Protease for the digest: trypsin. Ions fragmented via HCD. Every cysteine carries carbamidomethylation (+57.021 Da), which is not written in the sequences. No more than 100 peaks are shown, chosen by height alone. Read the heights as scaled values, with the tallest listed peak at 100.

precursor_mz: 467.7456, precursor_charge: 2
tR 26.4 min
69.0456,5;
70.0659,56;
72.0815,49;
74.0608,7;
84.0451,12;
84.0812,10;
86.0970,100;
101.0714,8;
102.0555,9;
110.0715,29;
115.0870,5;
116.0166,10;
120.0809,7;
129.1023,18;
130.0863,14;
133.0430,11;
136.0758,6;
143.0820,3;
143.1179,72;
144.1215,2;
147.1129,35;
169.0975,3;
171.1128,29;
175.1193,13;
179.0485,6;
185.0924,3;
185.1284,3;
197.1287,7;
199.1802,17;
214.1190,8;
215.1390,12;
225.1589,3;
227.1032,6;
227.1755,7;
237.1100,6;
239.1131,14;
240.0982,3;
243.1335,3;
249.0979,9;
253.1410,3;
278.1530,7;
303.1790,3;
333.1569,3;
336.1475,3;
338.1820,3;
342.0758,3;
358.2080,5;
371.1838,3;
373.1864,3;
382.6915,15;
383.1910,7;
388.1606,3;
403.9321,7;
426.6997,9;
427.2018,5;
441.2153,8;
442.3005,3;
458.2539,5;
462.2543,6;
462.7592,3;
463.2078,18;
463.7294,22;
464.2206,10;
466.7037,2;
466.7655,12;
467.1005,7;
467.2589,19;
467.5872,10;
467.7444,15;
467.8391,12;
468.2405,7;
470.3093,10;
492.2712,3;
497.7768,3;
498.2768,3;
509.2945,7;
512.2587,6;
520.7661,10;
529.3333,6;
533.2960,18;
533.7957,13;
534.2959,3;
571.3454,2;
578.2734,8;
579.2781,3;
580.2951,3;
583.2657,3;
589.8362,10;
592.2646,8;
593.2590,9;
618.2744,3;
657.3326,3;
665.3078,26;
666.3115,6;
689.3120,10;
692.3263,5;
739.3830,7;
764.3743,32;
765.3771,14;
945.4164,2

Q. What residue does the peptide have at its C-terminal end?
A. The residue is lysine (K).

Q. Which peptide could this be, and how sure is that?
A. GIVSHYMK (99%)

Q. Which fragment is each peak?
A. immonium V = 72.0815, immonium K-NH3 = 84.0812, immonium L/I = 86.0970, immonium H = 110.0715, y1-H2O+ = 129.1023, y1-NH3+ = 130.0863, immonium Y = 136.0758, a2+ = 143.1179, a2+ iso1 = 144.1215, y1+ = 147.1129, b2+ = 171.1128, y2+ = 278.1530, y5++ = 333.1569, y6++ = 382.6915, y6++ iso1 = 383.1910, int(SHY) = 388.1606, y3+ = 441.2153, precursor++ = 467.7444, y4+ = 578.2734, y4+ iso1 = 579.2781, b6+ = 657.3326, y5+ = 665.3078, y5+ iso1 = 666.3115, y6+ = 764.3743, y6+ iso1 = 765.3771

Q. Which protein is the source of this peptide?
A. Zinc finger protein 462 (ZNF462, Q96JM2), residues 1781 to 1788.

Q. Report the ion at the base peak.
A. The peak at m/z 86.0970 comes from immonium L/I, that is, the immonium ion of leucine or isoleucine.